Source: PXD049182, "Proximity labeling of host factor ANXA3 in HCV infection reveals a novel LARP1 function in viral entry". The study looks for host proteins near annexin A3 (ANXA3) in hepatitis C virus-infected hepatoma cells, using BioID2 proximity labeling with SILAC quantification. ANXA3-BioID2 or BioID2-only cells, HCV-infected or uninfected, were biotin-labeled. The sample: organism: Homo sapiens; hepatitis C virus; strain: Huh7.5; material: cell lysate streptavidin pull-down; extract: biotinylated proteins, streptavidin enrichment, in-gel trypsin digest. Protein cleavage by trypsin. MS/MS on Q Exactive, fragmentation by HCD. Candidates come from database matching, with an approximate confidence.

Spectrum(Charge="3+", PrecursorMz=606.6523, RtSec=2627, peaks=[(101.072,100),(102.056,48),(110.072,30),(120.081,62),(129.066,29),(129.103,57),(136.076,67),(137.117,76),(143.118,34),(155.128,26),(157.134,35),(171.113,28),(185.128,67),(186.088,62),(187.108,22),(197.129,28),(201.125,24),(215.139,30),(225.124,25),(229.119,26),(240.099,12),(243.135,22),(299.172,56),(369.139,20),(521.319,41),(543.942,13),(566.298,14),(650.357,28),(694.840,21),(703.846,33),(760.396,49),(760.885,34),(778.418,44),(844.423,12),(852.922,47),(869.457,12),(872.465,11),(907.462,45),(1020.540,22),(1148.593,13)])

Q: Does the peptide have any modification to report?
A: Yes. Modification list: a heavy SILAC label on K13 and a heavy SILAC label on R15.

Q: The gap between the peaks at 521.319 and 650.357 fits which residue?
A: The step is 129.038; glutamate (E) has residue mass 129.043 and matches it.

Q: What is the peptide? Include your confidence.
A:
1. IGQLEEQLEQEAK[Label:13C(6)15N(2)]ER[Label:13C(6)15N(4)] (confidence 99%)

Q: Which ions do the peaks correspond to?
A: 185.128: y1, 521.319: y4, 650.357: y5, 778.418: y6, 907.462: y7, 1020.540: y8, 1148.593: y9, 703.846: y11^2+, 760.396: y12^2+, 852.922: y14^2+, 171.113: b2, 299.172: b3, 566.298: y9-NH3^2+, 694.840: y11-H2O^2+, 844.423: y14-NH3^2+, 143.118: a2, 101.072: imm Q, 102.056: imm E

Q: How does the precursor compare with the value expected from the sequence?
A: Theoretical m/z = 606.6501, thus error = +3.6 ppm.

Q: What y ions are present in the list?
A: y1, y4, y5, y6, y7, y8, y9, y11, y12 and y14.

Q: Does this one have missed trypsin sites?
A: No missed cleavages.